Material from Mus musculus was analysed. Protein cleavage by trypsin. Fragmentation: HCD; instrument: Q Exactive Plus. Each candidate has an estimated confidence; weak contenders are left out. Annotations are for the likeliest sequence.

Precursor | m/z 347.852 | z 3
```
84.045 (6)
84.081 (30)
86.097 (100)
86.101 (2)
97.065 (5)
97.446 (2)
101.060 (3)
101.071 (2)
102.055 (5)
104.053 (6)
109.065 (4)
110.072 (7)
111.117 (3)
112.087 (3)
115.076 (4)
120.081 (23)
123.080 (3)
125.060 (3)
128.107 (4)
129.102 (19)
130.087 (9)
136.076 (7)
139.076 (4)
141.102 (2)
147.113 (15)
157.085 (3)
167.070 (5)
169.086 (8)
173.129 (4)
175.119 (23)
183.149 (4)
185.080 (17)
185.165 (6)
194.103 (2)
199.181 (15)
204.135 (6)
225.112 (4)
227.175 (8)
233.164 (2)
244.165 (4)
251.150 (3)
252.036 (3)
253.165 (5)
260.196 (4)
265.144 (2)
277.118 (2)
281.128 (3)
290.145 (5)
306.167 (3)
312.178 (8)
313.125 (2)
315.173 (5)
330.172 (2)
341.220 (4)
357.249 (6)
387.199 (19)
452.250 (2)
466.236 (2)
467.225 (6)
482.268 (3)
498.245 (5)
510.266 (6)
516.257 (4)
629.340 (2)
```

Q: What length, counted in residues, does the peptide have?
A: Its length is 9 residues.

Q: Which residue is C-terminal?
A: K (lysine).

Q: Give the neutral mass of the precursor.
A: By the relation M = (m/z − 1.00728) × 3, M is 1040.534 Da.

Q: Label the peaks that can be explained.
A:
- 147.113: y1 +K
- 260.196: y2 +L
- 357.249: y3 +P
- 251.150: b2 +IH
- 467.225: b4 +SE
- 129.102: y1-H2O
- 130.087: y1-NH3
- 387.199: y7-H2O^2
- 225.112: b4-H2O^2
- 84.045: immonium E-H2O
- 84.081: immonium K-NH3
- 86.097: immonium L/I
- 102.055: immonium E
- 104.053: immonium M
- 110.072: immonium H

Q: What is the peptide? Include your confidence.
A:
1. IHSEMSPLK, 99%